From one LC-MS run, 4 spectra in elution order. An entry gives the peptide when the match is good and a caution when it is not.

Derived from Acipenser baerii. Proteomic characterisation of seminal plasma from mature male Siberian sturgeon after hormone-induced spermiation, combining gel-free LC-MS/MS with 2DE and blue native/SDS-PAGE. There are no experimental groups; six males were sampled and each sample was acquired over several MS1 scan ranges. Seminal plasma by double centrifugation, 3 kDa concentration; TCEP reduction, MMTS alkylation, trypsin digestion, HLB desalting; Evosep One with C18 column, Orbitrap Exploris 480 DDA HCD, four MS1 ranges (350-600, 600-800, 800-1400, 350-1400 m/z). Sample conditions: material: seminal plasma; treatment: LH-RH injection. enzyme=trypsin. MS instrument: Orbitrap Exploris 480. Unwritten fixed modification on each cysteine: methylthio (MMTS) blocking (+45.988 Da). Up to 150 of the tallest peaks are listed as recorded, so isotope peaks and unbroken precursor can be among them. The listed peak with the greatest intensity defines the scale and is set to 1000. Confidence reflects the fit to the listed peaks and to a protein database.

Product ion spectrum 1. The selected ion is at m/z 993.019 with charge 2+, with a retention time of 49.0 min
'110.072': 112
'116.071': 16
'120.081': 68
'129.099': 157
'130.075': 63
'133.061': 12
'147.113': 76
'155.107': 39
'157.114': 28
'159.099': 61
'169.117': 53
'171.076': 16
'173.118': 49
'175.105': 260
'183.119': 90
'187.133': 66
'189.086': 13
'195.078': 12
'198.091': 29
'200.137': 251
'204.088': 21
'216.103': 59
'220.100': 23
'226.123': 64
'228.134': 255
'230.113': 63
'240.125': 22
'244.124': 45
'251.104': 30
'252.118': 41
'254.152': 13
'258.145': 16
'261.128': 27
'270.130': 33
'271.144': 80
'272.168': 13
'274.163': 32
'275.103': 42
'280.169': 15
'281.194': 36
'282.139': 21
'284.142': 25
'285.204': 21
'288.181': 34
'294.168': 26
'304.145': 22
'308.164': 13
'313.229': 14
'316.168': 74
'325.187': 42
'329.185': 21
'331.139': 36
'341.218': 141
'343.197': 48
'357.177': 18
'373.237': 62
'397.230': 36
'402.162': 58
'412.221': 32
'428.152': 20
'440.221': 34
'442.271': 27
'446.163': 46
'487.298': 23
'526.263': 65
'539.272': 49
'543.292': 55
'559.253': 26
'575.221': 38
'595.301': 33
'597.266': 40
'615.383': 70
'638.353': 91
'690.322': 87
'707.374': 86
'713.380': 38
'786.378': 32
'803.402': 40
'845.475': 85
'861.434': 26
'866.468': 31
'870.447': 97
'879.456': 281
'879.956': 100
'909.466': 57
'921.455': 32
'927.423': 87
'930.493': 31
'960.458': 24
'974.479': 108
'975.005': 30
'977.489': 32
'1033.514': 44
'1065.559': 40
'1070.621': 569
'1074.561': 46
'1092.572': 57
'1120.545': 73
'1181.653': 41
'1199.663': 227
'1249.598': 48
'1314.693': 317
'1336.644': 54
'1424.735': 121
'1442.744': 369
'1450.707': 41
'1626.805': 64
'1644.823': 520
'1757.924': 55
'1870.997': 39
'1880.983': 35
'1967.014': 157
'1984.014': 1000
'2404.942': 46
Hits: unassigned
Observed mass: 1984.023 Da

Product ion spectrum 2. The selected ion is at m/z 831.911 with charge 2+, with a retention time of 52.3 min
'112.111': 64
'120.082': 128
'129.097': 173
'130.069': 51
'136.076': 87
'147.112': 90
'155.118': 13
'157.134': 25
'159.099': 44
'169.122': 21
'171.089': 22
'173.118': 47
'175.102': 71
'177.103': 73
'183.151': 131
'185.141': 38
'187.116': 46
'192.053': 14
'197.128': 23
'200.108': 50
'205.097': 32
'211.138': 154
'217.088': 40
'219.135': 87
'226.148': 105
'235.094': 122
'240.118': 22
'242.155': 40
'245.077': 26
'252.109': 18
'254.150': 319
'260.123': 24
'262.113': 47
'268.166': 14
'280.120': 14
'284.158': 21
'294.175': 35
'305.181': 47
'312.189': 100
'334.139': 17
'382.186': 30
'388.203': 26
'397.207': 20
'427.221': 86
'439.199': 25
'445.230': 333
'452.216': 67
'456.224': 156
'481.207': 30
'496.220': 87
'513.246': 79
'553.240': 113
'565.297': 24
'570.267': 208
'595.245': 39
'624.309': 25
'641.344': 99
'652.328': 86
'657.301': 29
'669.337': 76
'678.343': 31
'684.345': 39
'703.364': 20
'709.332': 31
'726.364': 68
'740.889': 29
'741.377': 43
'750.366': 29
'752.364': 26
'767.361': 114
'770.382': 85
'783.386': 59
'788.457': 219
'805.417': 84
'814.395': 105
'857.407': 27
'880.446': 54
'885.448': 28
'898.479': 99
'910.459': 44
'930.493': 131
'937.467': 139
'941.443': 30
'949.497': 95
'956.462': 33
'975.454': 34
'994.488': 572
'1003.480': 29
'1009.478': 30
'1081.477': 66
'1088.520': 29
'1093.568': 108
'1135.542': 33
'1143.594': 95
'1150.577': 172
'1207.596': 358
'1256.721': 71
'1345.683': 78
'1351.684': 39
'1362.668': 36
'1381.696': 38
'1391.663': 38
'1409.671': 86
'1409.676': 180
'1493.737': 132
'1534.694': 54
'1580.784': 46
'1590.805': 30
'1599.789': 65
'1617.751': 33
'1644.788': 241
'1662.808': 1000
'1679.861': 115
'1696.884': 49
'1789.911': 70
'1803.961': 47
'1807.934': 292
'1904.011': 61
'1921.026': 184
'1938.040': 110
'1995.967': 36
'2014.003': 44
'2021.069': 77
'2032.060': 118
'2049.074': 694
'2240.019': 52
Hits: not identified
Observed mass: 1661.807 Da

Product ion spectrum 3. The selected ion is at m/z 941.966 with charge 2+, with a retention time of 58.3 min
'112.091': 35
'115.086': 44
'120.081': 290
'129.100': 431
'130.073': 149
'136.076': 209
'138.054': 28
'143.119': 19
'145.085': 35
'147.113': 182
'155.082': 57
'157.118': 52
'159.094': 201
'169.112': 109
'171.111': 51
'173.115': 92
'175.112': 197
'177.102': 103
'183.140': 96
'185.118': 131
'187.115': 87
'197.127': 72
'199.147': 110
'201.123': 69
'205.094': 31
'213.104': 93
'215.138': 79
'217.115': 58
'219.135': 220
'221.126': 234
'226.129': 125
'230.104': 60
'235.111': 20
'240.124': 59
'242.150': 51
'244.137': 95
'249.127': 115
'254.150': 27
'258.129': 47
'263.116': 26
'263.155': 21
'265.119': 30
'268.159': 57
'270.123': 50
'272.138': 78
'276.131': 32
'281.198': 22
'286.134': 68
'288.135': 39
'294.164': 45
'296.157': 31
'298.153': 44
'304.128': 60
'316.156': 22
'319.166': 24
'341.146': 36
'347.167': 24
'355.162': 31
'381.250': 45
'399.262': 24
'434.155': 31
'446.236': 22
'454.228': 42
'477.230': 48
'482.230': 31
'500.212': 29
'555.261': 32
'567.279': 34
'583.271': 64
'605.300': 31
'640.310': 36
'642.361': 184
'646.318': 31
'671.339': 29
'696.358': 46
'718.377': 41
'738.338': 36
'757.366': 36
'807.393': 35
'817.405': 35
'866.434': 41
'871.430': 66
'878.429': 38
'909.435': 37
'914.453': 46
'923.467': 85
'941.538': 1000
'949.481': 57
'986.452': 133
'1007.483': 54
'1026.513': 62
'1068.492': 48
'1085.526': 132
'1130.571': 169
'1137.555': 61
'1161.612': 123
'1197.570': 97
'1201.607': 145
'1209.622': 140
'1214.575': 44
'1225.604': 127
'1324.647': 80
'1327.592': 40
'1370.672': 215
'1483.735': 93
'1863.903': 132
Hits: unknown
Observed mass: 1881.917 Da

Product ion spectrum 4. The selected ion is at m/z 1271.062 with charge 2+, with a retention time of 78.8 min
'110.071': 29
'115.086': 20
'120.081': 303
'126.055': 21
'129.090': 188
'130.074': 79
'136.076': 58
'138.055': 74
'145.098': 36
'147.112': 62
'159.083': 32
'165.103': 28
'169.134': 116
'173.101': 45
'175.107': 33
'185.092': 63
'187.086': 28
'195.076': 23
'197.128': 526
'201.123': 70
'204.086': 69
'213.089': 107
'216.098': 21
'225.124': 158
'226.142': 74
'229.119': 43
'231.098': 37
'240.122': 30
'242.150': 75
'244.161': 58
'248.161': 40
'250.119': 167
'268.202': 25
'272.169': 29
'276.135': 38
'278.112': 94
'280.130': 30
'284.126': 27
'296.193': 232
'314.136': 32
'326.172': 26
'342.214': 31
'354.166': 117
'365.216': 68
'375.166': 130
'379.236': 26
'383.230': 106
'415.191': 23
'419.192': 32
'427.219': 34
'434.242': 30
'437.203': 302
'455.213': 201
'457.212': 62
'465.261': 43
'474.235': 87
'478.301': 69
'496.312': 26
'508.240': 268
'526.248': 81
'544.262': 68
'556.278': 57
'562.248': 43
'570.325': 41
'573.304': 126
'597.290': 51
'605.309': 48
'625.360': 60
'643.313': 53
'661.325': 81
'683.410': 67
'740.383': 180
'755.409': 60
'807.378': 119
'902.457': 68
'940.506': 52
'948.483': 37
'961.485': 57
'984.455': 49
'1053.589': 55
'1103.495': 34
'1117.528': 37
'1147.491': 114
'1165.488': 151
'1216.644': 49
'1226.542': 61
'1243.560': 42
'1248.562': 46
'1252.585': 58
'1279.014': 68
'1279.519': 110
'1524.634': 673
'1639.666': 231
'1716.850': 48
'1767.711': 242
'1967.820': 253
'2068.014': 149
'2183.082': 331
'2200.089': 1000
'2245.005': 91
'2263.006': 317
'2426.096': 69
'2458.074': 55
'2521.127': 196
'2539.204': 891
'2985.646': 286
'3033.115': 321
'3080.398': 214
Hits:
- DYPVVSIEDPFDQDDWEAWSK (0.55)
- other (0.45)
Observed mass: 2540.109 Da
Fragment matches:
y1	147.11
y14	1767.71
y16	1967.82
y19	2263.01
y20	2426.10
b6	661.33
y4-17	474.24
y9-17	1147.49
y19-18	2245.01
b4-18	457.21
b5-18	556.28
b6-18	643.31
immonium F	120.08
immonium Y	136.08